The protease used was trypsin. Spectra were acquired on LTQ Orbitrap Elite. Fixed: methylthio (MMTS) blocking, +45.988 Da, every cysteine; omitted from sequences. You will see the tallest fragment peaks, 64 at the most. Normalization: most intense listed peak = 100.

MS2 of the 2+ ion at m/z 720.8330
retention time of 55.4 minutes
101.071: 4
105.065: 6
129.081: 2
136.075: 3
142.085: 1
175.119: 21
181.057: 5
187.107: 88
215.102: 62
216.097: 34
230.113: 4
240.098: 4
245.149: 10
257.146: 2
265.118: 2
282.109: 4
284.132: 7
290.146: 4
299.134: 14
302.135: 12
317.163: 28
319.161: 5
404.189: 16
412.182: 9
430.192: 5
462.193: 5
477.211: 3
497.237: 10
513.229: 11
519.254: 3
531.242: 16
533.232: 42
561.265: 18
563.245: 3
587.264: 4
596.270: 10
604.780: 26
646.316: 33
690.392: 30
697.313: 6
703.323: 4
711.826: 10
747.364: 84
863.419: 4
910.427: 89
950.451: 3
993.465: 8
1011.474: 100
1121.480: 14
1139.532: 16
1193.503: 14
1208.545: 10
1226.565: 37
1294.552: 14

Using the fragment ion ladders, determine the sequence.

The precursor m/z of 720.8330 at charge 2+ translates to a neutral mass of 1439.651 Da.

Series: y; read from: C-terminus; start: water plus a proton (19.018):
y1 175.119: +156.101 = R
y2 290.146: +115.027 = D
y3 404.189: +114.043 = N
y4 533.232: +129.043 = E
y5 646.316: +113.084 = L/I
y6 747.364: +101.048 = T
y7 910.427: +163.063 = Y
y8 1011.474: +101.047 = T
y9 1139.532: +128.058 = Q
y10 1226.565: +87.033 = S
Subtracting the last y ion from MH+: 214.09 = perhaps D + V (order unknown)

The b ladder begins at 1.007 (a proton) and is read from the N-terminus:
b2 215.102: +214.095 = perhaps D + V (order unknown)
b3 302.135: +87.033 = S
b4 430.192: +128.057 = Q
b5 531.242: +101.050 = T

Reading, N- to C-terminus: [214.095 Da]SQTYTLENDR (unresolved stretches are given as masses). Mass does not tell L from I, so L stands for either.

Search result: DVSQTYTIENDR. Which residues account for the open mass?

214.095 = DV (calculated 214.095)
Total: 1439.653 Da calculated, 1439.651 Da from the precursor.

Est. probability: 0.99
Peak annotations: 1011.47 (y8), 910.43 (y7), 187.11 (a2), 747.36 (y6), 215.10 (b2), 533.23 (y4), 1226.57 (y10), 216.10 (internal SQ), 646.32 (y5), 604.78 (y10-18^2+), 175.12 (y1), 561.27 (y9-18^2+), 404.19 (y3), 531.24 (b5), 1139.53 (y9), 302.14 (b3), 513.23 (b5-18), 497.24 (y8-18^2+), 1208.55 (y10-18), 711.83 (precursor-18^2+), 412.18 (b4-18), 993.47 (y8-18), 430.19 (b4), 290.15 (y2), 101.07 (imm. Q), 230.11 (internal QT), 136.08 (imm. Y), 265.12 (internal TY)